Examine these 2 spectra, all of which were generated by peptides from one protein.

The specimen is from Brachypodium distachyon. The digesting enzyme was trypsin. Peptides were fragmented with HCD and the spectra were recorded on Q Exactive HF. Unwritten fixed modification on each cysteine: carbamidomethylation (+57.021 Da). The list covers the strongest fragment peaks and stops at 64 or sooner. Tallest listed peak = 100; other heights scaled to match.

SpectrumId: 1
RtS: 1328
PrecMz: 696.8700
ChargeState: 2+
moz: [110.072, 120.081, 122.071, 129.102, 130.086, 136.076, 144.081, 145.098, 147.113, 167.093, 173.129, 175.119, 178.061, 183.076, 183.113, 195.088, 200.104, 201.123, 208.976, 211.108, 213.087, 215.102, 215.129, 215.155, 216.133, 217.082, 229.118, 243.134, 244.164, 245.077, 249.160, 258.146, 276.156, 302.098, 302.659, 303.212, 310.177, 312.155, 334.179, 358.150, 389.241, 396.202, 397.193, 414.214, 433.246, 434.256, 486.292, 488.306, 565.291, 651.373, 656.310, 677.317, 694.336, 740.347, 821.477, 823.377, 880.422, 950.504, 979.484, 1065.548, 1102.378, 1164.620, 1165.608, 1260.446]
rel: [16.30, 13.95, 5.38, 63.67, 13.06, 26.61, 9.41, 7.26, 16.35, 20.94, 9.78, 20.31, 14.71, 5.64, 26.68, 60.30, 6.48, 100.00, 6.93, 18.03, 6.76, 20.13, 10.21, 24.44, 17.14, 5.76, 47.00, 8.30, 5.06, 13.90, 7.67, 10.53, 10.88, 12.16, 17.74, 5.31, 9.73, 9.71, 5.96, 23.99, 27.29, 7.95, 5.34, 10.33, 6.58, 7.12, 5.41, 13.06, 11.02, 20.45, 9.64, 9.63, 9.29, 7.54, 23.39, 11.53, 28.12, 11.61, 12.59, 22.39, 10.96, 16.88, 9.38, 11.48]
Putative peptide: EVVDEGIYVLEK
Chance of being right: 0.99
Runners-up: nothing close
Matched peaks:
129.102: y1-H2O
130.086: y1-NH3
136.076: imm. Y
147.113: y1
201.123: a2
211.108: b2-H2O
229.118: b2
258.146: y2-H2O
276.156: y2
302.098: internal-DEG
310.177: b3-H2O
334.179: internal-GIY
389.241: y3
433.246: internal-GIYV
488.306: y4
651.373: y5
821.477: y7
1065.548: y9
1164.620: y10

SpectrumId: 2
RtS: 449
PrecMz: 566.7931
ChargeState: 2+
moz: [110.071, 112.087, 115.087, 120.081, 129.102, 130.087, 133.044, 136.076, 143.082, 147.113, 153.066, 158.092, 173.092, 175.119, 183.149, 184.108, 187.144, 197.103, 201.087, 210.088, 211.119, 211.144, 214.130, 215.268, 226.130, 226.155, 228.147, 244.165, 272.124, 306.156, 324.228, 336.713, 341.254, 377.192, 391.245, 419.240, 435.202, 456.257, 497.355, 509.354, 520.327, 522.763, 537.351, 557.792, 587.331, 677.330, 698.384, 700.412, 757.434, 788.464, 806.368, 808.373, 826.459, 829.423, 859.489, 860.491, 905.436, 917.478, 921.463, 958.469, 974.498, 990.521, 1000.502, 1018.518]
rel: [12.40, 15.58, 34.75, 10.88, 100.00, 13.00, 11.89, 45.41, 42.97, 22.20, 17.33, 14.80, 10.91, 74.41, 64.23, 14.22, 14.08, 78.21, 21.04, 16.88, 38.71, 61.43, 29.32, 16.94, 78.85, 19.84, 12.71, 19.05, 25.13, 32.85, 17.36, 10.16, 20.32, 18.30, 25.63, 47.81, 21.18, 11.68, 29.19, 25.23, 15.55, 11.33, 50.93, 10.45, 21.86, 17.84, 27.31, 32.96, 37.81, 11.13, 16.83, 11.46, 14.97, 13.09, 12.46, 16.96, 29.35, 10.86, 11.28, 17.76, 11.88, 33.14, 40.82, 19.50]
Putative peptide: ARVELEMER
Chance of being right: 0.99
Runners-up: nothing close
Matched peaks:
112.087: imm. R-NH3
158.092: y1-NH3
175.119: y1
211.119: b2-NH3
228.147: b2
435.202: y3
456.257: b4
522.763: y8-NH3^2+
557.792: p-H2O^2+
677.330: y5
698.384: b6
806.368: y6
829.423: b7
905.436: y7
958.469: b8

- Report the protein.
  Rubisco accumulation factor 1 C-terminal domain-containing protein (LOC100844485, I1I4C8).

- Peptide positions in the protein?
  ARVELEMER (280-288), EVVDEGIYVLEK (414-425).

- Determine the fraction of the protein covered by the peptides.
  That is 21 of 469 residues, so 4%.